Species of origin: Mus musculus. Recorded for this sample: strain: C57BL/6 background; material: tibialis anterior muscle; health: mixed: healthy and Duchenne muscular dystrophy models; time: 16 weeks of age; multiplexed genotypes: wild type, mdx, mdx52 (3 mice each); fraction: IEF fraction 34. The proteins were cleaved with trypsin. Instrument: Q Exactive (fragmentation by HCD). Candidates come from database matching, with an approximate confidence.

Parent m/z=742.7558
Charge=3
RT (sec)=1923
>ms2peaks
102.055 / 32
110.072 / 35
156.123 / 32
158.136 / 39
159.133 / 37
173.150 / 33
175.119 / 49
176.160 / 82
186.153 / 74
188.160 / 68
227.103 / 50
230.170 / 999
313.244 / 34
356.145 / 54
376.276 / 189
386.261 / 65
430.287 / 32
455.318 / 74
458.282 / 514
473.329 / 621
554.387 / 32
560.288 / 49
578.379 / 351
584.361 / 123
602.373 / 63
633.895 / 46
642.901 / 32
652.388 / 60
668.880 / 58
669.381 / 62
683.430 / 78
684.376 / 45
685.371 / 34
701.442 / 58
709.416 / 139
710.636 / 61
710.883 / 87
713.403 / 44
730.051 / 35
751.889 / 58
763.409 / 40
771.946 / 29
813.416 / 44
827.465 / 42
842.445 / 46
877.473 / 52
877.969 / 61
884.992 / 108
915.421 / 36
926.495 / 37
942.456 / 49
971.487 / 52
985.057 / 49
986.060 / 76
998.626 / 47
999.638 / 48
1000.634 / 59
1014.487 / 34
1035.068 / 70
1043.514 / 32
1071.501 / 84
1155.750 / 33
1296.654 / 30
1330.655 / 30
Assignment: (tmt)-K(succ)PEEEEPK(tmt)VEPK(tmt) (probable, 90%)
Molecular formula: C91[13C]12H167N18[15N]3O32; Source protein: Titin (Ttn, A2ASS6); Residues: 12747-12758; Measured neutral mass: 2225.246 Da; Order not fixed by the main ion series: P2-E3, P7-K8
Peak labels:
102.06	E immonium
227.10	int. PE
230.17	intact tag
356.15	int. PEE
376.28	y1
430.29	a1
455.32	y2-H2O
458.28	b1
473.33	y2
554.39	int. PK(tmt)V
578.38	y6²⁺
584.36	y3-H2O
602.37	y3
633.90	y7-H2O²⁺
642.90	y7²⁺
683.43	y4-H2O
684.38	b3
701.44	y4
713.40	int. EEPK(tmt)
763.41	b8²⁺
771.95	y9²⁺
813.42	b4
827.47	y10-H2O²⁺
877.47	b10²⁺
877.97	b10²⁺ isotope
884.99	y11²⁺
942.46	b5
1043.51	a6
1071.50	b6
1155.75	y6